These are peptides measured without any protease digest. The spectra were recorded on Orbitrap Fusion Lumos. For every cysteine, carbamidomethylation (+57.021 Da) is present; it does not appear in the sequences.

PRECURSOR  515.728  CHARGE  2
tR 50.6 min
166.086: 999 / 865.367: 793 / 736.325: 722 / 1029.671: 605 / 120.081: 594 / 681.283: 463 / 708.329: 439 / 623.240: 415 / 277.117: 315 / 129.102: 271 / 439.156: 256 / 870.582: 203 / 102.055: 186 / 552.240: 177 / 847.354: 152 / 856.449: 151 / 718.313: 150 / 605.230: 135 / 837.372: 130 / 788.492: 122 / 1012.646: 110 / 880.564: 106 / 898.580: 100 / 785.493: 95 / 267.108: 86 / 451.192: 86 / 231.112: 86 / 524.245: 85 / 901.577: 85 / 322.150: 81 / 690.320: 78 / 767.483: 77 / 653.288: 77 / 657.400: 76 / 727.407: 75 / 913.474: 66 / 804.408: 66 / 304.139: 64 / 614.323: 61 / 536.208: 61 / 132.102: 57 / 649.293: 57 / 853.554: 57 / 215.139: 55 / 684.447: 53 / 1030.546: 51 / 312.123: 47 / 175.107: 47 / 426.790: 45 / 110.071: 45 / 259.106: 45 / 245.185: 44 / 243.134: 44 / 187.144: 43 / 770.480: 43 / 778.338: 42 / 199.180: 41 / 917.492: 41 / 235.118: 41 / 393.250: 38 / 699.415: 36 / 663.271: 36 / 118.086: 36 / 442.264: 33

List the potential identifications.
SPHEGDLEF, 99%

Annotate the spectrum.
166.086 -> y1 | 865.367 -> b8 | 736.325 -> b7 | 120.081 -> imm(F) | 708.329 -> a7 | 623.240 -> b6 | 277.117 -> y2-H2O | 439.156 -> int. HEGD | 102.055 -> imm(E) | 847.354 -> b8-H2O | 718.313 -> b7-H2O | 605.230 -> b6-H2O | 837.372 -> a8 | 267.108 -> int. HE | 451.192 -> b4 | 322.150 -> b3 | 304.139 -> b3-H2O | 536.208 -> int. PHEGD | 649.293 -> int. PHEGDL | 215.139 -> int. LE-CO | 312.123 -> b6^2 | 110.071 -> imm(H) | 243.134 -> int. LE | 235.118 -> int. PH